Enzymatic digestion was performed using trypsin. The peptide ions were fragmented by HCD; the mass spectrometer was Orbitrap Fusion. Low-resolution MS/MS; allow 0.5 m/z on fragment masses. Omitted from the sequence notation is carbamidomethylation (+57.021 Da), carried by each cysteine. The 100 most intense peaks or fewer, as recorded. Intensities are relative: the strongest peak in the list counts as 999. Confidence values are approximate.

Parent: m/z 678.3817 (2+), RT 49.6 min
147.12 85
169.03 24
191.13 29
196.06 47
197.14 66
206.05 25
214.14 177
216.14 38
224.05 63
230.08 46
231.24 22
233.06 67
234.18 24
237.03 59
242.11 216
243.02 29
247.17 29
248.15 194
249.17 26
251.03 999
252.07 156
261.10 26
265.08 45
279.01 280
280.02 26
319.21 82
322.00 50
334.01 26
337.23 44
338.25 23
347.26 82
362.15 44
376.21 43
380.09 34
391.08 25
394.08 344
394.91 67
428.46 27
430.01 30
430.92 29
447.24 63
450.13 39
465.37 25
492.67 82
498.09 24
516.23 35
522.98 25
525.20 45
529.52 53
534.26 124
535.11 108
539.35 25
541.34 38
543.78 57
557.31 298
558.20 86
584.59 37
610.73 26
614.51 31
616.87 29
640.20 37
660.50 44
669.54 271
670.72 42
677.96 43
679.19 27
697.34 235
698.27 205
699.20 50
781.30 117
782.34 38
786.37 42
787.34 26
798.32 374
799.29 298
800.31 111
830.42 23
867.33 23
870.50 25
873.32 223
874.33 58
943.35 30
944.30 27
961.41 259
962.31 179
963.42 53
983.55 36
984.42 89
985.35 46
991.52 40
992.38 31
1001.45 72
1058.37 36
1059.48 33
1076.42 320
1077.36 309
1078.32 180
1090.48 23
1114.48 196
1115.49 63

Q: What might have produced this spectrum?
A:
  QIIQSNDPIVTK [near certain]

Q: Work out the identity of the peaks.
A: 147.12 y1; 248.15 y2; 347.26 y3; 557.31 y5; 786.37 y7; 394.08 y7²⁺; 873.32 y8; 1001.45 y9; 1114.48 y10; 242.11 b2; 230.08 y2-H2O; 539.35 y5-H2O; 984.42 y9-NH3; 224.05 b2-H2O; 337.23 b3-H2O; 781.30 b7-H2O; 991.52 b9-H2O; 1090.48 b10-H2O; 214.14 a2; 669.54 precursor-H2O²⁺; 558.20 y5 13C; 787.34 y7 13C; 874.33 y8 13C; 985.35 y9-NH3 13C; 1115.49 y10 13C

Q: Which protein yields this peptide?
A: Prepilin-type cleavage/methylation N-terminal domain protein (HMPREF0389_00393, D6GS37), residues 72 to 83.

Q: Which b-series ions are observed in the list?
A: b2.

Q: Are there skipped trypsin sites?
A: No, none.